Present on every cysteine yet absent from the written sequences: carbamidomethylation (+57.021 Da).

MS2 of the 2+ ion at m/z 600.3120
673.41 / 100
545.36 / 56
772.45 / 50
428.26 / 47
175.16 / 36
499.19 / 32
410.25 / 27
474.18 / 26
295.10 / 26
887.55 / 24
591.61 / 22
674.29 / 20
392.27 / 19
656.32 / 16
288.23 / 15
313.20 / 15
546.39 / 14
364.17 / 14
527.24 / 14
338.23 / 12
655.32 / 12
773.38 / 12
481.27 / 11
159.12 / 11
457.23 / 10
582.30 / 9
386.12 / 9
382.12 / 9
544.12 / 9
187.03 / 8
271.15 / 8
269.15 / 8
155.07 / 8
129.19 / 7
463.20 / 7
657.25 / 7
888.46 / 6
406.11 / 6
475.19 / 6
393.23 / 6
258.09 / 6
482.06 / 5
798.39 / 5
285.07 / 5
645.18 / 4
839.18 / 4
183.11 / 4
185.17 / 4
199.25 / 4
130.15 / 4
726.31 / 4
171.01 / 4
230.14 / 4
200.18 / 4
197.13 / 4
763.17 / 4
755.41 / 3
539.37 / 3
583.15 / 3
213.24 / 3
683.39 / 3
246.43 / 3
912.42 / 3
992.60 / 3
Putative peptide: ADALFHALADR
Confidence in the match: 98%
Elemental formula: C53H82N16O16 | Mass error: -0.0 ppm | Explained intensity: 27% | Order taken from the database: A1-D2, L4-H6, L8-D10
Assignments:
673.41 / 100 = n/a
545.36 / 56 = y5
772.45 / 50 = n/a
428.26 / 47 = n/a
175.16 / 36 = y1
499.19 / 32 = n/a
410.25 / 27 = n/a
474.18 / 26 = y4
295.10 / 26 = n/a
887.55 / 24 = n/a
591.61 / 22 = precursor-H2O++
674.29 / 20 = n/a
392.27 / 19 = n/a
656.32 / 16 = n/a
288.23 / 15 = n/a
313.20 / 15 = n/a
546.39 / 14 = y5 iso1
364.17 / 14 = n/a
527.24 / 14 = y5-H2O
338.23 / 12 = n/a
655.32 / 12 = b6
773.38 / 12 = n/a
481.27 / 11 = n/a
159.12 / 11 = a2
457.23 / 10 = y4-NH3
582.30 / 9 = n/a
386.12 / 9 = n/a
382.12 / 9 = n/a
544.12 / 9 = n/a
187.03 / 8 = b2
271.15 / 8 = n/a
269.15 / 8 = n/a
155.07 / 8 = n/a
129.19 / 7 = n/a
463.20 / 7 = n/a
657.25 / 7 = n/a
888.46 / 6 = n/a
406.11 / 6 = n/a
475.19 / 6 = y4 iso1
393.23 / 6 = n/a
258.09 / 6 = b3
482.06 / 5 = n/a
798.39 / 5 = n/a
285.07 / 5 = n/a
645.18 / 4 = n/a
839.18 / 4 = n/a
183.11 / 4 = n/a
185.17 / 4 = n/a
199.25 / 4 = n/a
130.15 / 4 = n/a
726.31 / 4 = b7
171.01 / 4 = n/a
230.14 / 4 = a3
200.18 / 4 = n/a
197.13 / 4 = n/a
763.17 / 4 = n/a
755.41 / 3 = n/a
539.37 / 3 = n/a
583.15 / 3 = n/a
213.24 / 3 = n/a
683.39 / 3 = n/a
246.43 / 3 = n/a
912.42 / 3 = n/a
992.60 / 3 = n/a

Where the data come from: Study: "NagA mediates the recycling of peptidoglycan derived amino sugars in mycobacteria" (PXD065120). The sample was obtained from Mycolicibacterium smegmatis. Recorded for this sample: material: whole cells; medium: Middlebrook 7H9; time: mid-exponential phase (OD600 0.8); genotype: nagA deletion mutant. Proteolysis: trypsin. Data were collected on Orbitrap Fusion. The fragment scans are low resolution (about ±0.5 m/z).